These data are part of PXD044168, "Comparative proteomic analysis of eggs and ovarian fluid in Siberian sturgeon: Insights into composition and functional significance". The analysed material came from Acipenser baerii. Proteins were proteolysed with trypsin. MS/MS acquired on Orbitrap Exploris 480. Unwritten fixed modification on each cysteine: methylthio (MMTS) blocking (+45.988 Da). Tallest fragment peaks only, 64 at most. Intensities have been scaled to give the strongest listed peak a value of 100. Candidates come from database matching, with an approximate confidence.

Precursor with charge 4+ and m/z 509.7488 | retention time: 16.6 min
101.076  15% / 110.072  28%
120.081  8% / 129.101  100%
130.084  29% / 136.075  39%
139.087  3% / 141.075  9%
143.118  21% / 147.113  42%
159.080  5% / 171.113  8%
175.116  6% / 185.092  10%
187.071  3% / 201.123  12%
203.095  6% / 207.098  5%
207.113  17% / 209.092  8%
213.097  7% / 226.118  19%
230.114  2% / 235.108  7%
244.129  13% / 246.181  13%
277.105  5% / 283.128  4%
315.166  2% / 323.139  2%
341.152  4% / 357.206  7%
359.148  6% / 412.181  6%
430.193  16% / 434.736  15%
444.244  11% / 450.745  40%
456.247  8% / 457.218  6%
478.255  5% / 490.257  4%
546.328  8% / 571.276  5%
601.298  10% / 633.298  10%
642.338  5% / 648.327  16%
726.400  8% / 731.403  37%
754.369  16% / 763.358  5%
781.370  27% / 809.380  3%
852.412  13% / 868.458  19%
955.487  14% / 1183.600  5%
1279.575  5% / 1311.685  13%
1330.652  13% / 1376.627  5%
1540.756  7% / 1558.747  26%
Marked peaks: y1 +K (147.113); y2 +V (246.181); y5 +ATQ (546.328); y7 +GQ (731.403); y8 +H (868.458); y8 2+ (434.736); y9 +S (955.487); y9 2+ (478.255); y11 2+ +M[+15.9949]Y (633.298); y13 2+ +IE (754.369); b2 +VA (171.113); b6 (642.338); y1-H2O (129.101); y3-NH3 (357.206); y11-CH4SO 2+ (601.298); y12-H2O (1376.627); y14-CH4SO (1558.747); a2 (143.118); internal ADK (315.166); internal ADKD (430.193); immonium H (110.072); immonium Y (136.075)
Best candidate: VADKDIEM[+15.9949]YSHGQATQVK
Match probability: 99%
PTMs: oxidation on M8
Molecular formula: C86H138N24O31S
Error: -1.0 ppm
Intensity explained: 53%
Cleavages seen: 10 of 17
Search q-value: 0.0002
Source protein: Guanylate cyclase (EOD39_8564, A0A662YZ26)
Position in protein: 2480-2497
Precursor neutral mass: 2034.966 Da